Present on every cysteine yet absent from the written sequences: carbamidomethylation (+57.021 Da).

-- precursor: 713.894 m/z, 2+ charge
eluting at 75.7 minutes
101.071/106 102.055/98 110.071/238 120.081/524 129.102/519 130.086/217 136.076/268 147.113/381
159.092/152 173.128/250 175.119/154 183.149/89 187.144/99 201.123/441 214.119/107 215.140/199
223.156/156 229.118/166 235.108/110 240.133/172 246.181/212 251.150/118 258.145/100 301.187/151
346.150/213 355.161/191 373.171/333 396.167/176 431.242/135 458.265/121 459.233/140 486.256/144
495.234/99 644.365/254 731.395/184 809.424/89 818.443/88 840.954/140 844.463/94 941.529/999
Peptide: GSLDLPLSPSALEK (confidence 99%)
Modified residues: none
Explained intensity: 43%
Cleavages seen: 6 of 13
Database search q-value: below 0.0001
Order not shown by the fragments: G1-L3, P6-L7, P9-E13
Peak identities: 147.11 = y1, 644.37 = y6, 731.40 = y7, 941.53 = y9, 258.15 = b3, 373.17 = b4, 486.26 = b5, 129.10 = y1-18, 130.09 = y1-17, 240.13 = b3-18, 355.16 = b4-18, 102.06 = immonium E

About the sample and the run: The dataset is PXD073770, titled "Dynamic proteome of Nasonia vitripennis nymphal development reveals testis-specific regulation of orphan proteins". Sample: Nasonia vitripennis. Proteolysis: trypsin. Acquisition instrument: Q Exactive HF.